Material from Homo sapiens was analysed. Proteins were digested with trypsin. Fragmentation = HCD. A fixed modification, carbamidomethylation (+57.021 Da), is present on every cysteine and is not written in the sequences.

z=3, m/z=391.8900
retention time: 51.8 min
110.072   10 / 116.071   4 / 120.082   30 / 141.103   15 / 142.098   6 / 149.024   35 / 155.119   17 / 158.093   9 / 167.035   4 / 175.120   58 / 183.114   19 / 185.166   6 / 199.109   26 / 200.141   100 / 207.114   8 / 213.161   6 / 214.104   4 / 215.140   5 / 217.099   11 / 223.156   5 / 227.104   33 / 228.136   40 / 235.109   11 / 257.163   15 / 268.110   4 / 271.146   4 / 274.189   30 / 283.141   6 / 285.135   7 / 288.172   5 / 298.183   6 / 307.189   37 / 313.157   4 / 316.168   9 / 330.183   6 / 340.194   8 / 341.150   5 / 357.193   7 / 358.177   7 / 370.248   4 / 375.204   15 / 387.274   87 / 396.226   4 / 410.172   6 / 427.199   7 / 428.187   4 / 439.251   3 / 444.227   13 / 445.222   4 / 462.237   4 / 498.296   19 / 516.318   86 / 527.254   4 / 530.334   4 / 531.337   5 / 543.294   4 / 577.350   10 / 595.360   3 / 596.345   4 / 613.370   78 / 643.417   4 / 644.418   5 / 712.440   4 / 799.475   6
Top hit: NIFSVPEIVR, very likely, 90%
Mods: none
Formula: C54H88N14O15
Matched intensity: 74%
Bonds covered: 8 of 9
Taxon: Homo sapiens
Measured neutral mass: 1172.648 Da
Residues whose order the peaks leave open: N1-I2
Peaks accounted for: 120.082 -> imm. F; 158.093 -> y1-NH3; 175.120 -> y1; 185.166 -> IV-CO internal; 199.109 -> PE-CO internal; 200.141 -> a2; 207.114 -> FS-CO internal; 213.161 -> IV internal; 217.099 -> FS-H2O internal; 227.104 -> PE internal; 228.136 -> b2; 235.109 -> FS internal; 257.163 -> y2-NH3; 274.189 -> y2; 298.183 -> y5-H2O(2+); 307.189 -> y5(2+); 357.193 -> b3-H2O; 358.177 -> b3-NH3; 370.248 -> y3-NH3; 375.204 -> b3; 387.274 -> y3; 444.227 -> b4-H2O; 462.237 -> b4; 516.318 -> y4; 543.294 -> b5-H2O; 595.360 -> y5-H2O; 596.345 -> y5-NH3; 613.370 -> y5; 712.440 -> y6; 799.475 -> y7